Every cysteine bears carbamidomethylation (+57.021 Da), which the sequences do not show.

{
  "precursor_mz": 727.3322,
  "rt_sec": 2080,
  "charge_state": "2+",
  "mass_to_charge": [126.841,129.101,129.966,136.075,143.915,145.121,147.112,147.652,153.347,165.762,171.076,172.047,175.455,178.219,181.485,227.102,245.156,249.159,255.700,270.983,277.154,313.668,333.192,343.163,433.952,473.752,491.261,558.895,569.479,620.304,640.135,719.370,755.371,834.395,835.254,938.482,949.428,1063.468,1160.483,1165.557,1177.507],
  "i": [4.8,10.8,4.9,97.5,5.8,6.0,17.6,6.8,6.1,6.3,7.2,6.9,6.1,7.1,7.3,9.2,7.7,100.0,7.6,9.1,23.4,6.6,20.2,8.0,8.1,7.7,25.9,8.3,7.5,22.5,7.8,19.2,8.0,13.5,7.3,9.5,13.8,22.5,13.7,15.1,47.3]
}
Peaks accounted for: y1-H2O = 129.101 | immonium Y = 136.075 | y1 = 147.112 | a2 = 249.159 | b2 = 277.154 | y2 = 333.192 | y4 = 491.261 | y5 = 620.304 | y6 = 719.370 | y7 = 834.395 | y8 = 949.428 | y9 = 1063.468 | y10-NH3 = 1160.483 | y10 = 1177.507
Call: YLNNDDVESAWK
ID confidence: firm, 99%
Modifications: none; Chemical formula: C64H92N16O23; Theoretical neutral mass: 1452.6521 Da; Explained intensity: 69%; Protein's organism: Flavobacterium johnsoniae; Neutral mass: 1452.650 Da

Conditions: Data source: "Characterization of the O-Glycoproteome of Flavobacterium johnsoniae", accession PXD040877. Taxonomy: Flavobacterium johnsoniae UW101. Experimental condition: strain: UW101; extract: SDS-PAGE gel bands, trypsin digest. Cleavage enzyme: trypsin. MS instrument: Orbitrap Fusion Lumos.